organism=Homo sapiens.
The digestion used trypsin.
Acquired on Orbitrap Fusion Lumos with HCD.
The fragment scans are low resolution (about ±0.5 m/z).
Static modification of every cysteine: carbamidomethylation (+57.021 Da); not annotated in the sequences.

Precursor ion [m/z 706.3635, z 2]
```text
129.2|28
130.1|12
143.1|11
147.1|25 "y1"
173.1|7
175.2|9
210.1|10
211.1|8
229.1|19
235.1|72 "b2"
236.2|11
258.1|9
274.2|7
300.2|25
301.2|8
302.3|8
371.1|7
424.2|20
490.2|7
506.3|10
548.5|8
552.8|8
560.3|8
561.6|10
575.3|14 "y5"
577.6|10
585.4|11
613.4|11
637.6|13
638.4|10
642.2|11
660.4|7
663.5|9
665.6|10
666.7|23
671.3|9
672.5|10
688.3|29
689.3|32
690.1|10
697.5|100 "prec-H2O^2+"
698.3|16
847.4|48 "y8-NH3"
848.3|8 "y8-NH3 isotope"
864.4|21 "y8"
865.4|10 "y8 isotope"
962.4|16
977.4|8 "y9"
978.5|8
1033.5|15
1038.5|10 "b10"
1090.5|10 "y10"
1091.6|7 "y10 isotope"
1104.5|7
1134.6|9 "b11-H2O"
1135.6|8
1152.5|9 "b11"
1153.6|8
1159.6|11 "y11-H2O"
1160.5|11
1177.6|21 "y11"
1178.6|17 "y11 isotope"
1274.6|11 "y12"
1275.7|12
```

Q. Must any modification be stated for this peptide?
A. No, none.

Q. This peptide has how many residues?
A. Residues: 13.

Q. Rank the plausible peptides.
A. HPSLISSDSNNLK 0.99